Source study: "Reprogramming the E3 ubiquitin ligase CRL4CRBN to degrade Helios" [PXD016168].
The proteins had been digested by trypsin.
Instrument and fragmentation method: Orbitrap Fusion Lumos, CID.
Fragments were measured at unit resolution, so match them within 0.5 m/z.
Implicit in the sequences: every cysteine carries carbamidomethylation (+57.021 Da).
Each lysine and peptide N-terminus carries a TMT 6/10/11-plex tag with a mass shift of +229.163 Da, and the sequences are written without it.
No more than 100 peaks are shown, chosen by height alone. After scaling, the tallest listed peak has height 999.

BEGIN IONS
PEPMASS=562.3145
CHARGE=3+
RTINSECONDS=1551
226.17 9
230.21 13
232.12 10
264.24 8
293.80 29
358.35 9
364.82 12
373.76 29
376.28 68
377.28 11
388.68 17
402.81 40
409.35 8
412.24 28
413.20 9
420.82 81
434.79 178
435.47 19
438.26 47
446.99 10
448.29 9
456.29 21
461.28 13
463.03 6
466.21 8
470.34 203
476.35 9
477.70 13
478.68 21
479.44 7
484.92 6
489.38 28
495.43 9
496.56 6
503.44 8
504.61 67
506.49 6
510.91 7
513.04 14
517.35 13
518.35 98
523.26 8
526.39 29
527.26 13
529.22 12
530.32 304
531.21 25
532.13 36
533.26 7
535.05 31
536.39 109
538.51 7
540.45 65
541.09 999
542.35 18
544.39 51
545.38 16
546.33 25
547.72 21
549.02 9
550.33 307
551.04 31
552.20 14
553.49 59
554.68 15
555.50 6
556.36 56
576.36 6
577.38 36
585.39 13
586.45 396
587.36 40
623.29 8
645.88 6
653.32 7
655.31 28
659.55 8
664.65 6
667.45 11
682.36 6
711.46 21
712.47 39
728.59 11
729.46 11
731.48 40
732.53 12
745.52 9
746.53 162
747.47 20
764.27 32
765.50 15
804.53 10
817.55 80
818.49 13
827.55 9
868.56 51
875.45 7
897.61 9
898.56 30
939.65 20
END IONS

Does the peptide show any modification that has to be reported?
Yes. Modification list: oxidation on M1.

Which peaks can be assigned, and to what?
376.28 -> y(1) | 489.38 -> y(2) | 586.45 -> y(3) | 293.80 -> y(3)++ | 746.53 -> y(4) | 373.76 -> y(4)++ | 817.55 -> y(5) | 577.38 -> b(3) | 731.48 -> b(5) | 868.56 -> b(6) | 434.79 -> b(6)++ | 470.34 -> b(7)++ | 550.33 -> b(8)++ | 587.36 -> y(3) iso1 | 732.53 -> b(5) iso1 | 747.47 -> y(4) iso1 | 818.49 -> y(5) iso1

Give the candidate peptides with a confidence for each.
#1 M(ox)VTPGHACPIK [0.99]